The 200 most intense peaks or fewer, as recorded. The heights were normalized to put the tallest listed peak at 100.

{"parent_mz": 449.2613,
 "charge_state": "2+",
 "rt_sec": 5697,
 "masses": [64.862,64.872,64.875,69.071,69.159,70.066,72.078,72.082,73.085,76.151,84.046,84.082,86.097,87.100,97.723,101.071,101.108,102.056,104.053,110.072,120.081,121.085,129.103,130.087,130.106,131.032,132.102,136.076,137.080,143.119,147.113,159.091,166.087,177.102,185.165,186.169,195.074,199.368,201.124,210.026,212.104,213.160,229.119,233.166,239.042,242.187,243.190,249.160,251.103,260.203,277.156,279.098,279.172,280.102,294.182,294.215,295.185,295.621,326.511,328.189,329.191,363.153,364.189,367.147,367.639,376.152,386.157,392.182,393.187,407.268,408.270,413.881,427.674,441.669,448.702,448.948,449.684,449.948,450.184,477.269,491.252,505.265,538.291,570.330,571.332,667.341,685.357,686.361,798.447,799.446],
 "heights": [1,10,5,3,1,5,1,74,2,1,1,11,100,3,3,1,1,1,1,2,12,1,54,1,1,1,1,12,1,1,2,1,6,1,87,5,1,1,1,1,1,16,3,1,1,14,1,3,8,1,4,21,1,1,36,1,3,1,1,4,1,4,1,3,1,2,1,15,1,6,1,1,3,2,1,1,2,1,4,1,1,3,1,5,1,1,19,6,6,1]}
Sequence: VIDYIKF (high)
PTMs: none; Mass error: +8.1 ppm; Protein match: 40S ribosomal protein S4 (NEMVEDRAFT_v1g173646, A7SRV8); Residues: 169-175; Species: Nematostella vectensis; Precursor neutral mass: 896.508 Da; Order not shown by the fragments: none
Assigned peaks: 166.09 = y1 | 294.18 = y2 | 407.27 = y3 | 570.33 = y4 | 685.36 = y5 | 798.45 = y6 | 213.16 = b2 | 328.19 = b3 | 491.25 = b4 | 277.16 = y2-NH3 | 667.34 = y5-H2O | 185.17 = a2 | 201.12 = int ID-CO | 229.12 = int ID | 242.19 = int IK | 251.10 = int DY-CO | 279.10 = int DY | 392.18 = int IDY | 505.27 = int IDYI | 72.08 = V immonium | 84.08 = K-NH3 immonium | 86.10 = L/I immonium | 101.11 = K immonium | 120.08 = F immonium | 136.08 = Y immonium | 73.09 = V immonium M+1 | 87.10 = L/I immonium M+1 | 121.09 = F immonium M+1 | 137.08 = Y immonium M+1 | 186.17 = a2 M+1 | 243.19 = int IK M+1 | 280.10 = int DY M+1 | 295.19 = y2 M+1 | 329.19 = b3 M+1 | 393.19 = int IDY M+1 | 408.27 = y3 M+1 | 571.33 = y4 M+1 | 686.36 = y5 M+1 | 799.45 = y6 M+1

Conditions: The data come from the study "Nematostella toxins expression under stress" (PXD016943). Taxonomy: Nematostella vectensis. The sample: material: whole polyps (3 females pooled); strain: North Carolina population; treatment: control (20 °C, normal conditions). Digestion of the proteins employed trypsin. Spectra were acquired by HCD fragmentation; the instrument was Q Exactive.